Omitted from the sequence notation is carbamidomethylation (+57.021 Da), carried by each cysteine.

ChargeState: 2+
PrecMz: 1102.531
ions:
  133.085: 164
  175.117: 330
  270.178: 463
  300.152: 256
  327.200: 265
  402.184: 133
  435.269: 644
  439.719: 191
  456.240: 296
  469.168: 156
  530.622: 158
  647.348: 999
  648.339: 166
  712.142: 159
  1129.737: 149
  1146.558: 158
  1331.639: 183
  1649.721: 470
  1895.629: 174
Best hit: (+43.01)-LIGEVSSGSGETFSYPDFLR, 0.40
Observed mass: 2203.047 Da
Identified fragments: 647.348: y(5), 435.269: y(3), 1649.721: y(15), 270.178: b(2), 175.117: y(1), 456.240: b(4), 327.200: b(3), 300.152: int. IGE

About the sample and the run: Organism of origin: Homo sapiens. Affinity-based chemoproteomics was used to find protein targets of the G9a/GLP inhibitor UNC0638 and its inactive control UNC0737. A biotinylated UNC0638 analogue on streptavidin beads enriched binders from MCF7 or PBMC lysates pre-incubated with DMSO, UNC0638 or UNC0737 as competitors. Sample details: strain: peripheral blood mononuclear cells; material: whole cell lysate; extract: affinity pull-down on immobilised UNC0965 (biotinylated UNC0638). The digest was prepared with trypsin. Run on Q Exactive. Charge deconvolution was applied to those fragments whose charge was readable.